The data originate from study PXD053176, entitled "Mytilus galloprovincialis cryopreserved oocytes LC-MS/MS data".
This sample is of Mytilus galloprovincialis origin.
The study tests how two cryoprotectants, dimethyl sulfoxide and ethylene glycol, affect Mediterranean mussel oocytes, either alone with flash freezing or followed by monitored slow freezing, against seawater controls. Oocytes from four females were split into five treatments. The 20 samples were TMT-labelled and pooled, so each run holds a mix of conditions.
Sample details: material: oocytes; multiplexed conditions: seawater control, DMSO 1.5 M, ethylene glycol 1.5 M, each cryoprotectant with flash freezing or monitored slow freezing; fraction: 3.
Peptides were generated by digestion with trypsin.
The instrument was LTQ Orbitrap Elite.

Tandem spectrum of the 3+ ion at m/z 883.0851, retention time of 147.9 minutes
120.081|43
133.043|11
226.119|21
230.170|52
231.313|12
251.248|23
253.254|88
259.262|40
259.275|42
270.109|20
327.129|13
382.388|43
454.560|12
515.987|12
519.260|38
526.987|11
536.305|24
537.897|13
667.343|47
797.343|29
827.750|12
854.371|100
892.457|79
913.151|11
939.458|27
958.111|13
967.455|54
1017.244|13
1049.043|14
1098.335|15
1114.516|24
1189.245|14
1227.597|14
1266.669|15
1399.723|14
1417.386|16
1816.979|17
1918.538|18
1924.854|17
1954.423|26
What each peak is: 536.31: y2 +C(cam)K(tmt) | 667.34: y3 +M | 892.46: y5 +PQ | 519.26: b3 +(tmt)-SSD | 797.34: b5 +YD | 854.37: b6 +G | 967.46: b7 +L | 1114.52: b8 +F | 1227.60: b9 +L | 939.46: a7 | 226.12: PQ internal | 270.11: N(deam)GP internal | 327.13: N(deam)GPG internal | 120.08: Imm-F | 133.04: Imm-C(cam) | 230.17: whole tag
Hits:
  (tmt)-SSDYDGLFLSN(deam)GPGDPQMC(cam)K(tmt) | 90%
PTMs: a TMT 6/10/11-plex tag on the N-terminus, deamidation on N11, carbamidomethylation on C19 and a TMT 6/10/11-plex tag on K20 | Chemical formula: C108[13C]8H177N25[15N]2O39S2 | Calculated monoisotopic mass: 2646.2347 Da | Precursor error: -0.5 ppm | Share of listed intensity explained: 54% | Bonds covered: 9 of 19 | Protein: carbamoyl-phosphate synthase (glutamine-hydrolyzing) (MGAL_10B013023, A0A8B6BPD6) | Protein's organism: Mytilus galloprovincialis | Measured neutral mass: 2646.233 Da